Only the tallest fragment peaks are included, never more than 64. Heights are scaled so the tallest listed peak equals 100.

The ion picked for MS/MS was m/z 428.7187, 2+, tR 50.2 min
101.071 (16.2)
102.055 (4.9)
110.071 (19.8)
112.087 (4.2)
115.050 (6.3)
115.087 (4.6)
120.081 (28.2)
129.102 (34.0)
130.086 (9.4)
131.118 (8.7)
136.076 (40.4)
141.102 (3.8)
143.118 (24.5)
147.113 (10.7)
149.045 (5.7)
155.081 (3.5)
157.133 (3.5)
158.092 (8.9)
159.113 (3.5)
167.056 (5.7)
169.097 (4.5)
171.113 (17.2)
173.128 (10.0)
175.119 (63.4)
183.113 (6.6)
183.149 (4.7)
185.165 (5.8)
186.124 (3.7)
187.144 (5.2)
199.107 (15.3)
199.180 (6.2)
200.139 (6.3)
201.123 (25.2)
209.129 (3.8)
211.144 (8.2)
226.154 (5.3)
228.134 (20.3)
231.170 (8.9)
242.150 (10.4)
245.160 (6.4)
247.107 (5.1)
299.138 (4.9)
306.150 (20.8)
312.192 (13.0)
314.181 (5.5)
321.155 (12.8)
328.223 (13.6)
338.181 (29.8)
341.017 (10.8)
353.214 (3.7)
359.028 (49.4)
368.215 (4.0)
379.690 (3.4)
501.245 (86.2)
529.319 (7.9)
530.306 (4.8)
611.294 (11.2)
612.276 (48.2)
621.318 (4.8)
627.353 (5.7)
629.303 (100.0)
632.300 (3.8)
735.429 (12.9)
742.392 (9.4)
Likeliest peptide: GGLQYYR, probability 0.99
Chemical formula: C39H57N11O11 | Calculated monoisotopic mass: 855.4239 Da | Intensity explained: 54% | Bonds covered: 5 of 6 | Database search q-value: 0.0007 | From protein: Prostaglandin E synthase (Ptges, Q9JM51) | Protein positions: 55-61 | Protein's organism: Mus musculus | Order taken from the database: none
Peaks accounted for:
* 629.303 = y4
* 501.245 = y3
* 175.119 = y1
* 612.276 = y4-17
* 136.076 = Y immonium
* 338.181 = y2
* 143.118 = int GL-28
* 228.134 = b3
* 171.113 = int GL
* 101.071 = Q immonium
* 321.155 = y2-17
* 611.294 = y4-18
* 242.150 = int LQ
* 742.392 = y5
* 158.092 = y1-17
* 115.050 = b2
* 200.139 = a3
* 112.087 = R-17 immonium

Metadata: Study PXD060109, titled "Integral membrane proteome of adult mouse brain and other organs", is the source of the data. Origin (species): Mus musculus. Experimental condition: genotype: wild type; material: intestine; extract: integral membrane fraction (carbonate-extracted); time: adult. Enzyme: trypsin.